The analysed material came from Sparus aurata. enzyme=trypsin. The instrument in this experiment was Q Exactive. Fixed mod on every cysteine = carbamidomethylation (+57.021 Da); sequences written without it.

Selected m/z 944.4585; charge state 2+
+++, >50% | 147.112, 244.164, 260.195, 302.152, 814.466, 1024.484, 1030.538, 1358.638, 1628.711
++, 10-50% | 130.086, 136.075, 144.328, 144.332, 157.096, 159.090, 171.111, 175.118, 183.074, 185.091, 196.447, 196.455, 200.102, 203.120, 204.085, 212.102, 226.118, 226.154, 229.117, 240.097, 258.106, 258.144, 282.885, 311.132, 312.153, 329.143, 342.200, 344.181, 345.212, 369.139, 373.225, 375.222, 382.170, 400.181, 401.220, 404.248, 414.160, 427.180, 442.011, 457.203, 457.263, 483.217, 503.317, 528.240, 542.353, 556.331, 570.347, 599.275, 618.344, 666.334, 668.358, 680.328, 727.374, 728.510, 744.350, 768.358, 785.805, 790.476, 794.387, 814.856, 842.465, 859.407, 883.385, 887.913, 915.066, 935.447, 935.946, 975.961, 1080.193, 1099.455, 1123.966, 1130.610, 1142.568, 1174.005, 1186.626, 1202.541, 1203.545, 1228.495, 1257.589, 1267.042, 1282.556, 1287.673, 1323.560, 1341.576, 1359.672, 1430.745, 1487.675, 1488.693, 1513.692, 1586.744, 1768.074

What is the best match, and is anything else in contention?
IGMVETDGQDRPVDDIK (confidence 99%)

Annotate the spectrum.
y2 at 260.195 | b15 at 1628.711 | b3 at 302.152 | y1 at 147.112 | y12 at 1358.638 | y10 at 1142.568 | y3 at 375.222 | y16++ at 887.913 | precursor-NH3++ at 935.946 | y13 at 1487.675 | a4 at 373.225 | b15++ at 814.856 | PVD internal at 312.153 | y15++ at 859.407 | y1-NH3 at 130.086 | b14 at 1513.692 | y7 at 842.465 | precursor-H2O++ at 935.447 | y14 at 1586.744 | y13++ at 744.350 | y6-H2O at 668.358 | y11 at 1257.589 | b11 iso1 at 1203.545 | PVDD internal at 427.180 | b2 at 171.111 | b4 at 401.220 | b12-NH3 at 1282.556 | b11 at 1202.541

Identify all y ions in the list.
y1, y2, y3, y7, y10, y11, y12, y13, y14, y15 and y16.

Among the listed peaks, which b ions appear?
b2, b3, b4, b11, b14 and b15.

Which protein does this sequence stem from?
Peptidyl-prolyl cis-trans isomerase (PPIL1, A0A671XT14), residues 142 to 158.